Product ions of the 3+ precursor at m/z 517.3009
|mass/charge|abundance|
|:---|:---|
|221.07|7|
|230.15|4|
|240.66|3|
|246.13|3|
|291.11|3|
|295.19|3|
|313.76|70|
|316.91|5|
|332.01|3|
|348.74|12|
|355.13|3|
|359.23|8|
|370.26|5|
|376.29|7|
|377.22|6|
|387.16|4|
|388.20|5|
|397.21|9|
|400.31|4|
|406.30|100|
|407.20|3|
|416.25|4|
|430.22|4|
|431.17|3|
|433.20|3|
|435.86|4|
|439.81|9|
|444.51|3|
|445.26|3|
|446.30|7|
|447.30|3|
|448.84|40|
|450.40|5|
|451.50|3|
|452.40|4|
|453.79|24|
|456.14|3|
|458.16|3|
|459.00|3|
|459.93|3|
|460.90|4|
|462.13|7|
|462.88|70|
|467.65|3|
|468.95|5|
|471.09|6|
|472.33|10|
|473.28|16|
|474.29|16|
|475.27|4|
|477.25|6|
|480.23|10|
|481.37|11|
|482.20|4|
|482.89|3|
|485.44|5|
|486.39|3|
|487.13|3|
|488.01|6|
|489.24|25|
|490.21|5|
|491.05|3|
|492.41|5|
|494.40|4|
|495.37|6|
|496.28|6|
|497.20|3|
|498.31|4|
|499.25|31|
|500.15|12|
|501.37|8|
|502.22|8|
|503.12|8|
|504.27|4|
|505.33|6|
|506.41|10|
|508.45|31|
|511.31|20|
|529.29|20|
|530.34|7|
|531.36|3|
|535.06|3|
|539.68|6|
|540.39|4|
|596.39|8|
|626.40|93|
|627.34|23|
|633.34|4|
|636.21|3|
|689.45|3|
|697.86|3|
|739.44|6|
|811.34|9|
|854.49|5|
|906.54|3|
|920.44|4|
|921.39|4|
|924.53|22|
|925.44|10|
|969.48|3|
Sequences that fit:
1. (+229.16)-LHTDDLPGILAR (prob. 0.99)
Error: -1.2 ppm
Bond coverage: 9 of 11
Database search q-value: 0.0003
Neutral mass: 1548.881 Da
Residues whose order the peaks leave open: L1-H2, A11-R12
Fragment matches:
y2	246.13
y6²⁺	313.76
b4²⁺	348.74
y3	359.23
b5²⁺	406.30
b6-H2O²⁺	453.79
b6²⁺	462.88
y4	472.33
b2	480.23
y5	529.29
y5 M+1	530.34
y6	626.40
y6 M+1	627.34
y7	739.44
b5	811.34
y8	854.49
b6	924.53
b6 M+1	925.44
y9	969.48

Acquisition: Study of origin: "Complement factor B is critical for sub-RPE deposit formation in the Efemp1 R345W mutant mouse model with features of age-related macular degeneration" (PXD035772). In terms of species, the sample is from Mus musculus. The digestion used trypsin. Acquisition details: instrument Orbitrap Fusion Lumos, fragmentation CID. Low-resolution MS/MS; allow 0.5 m/z on fragment masses.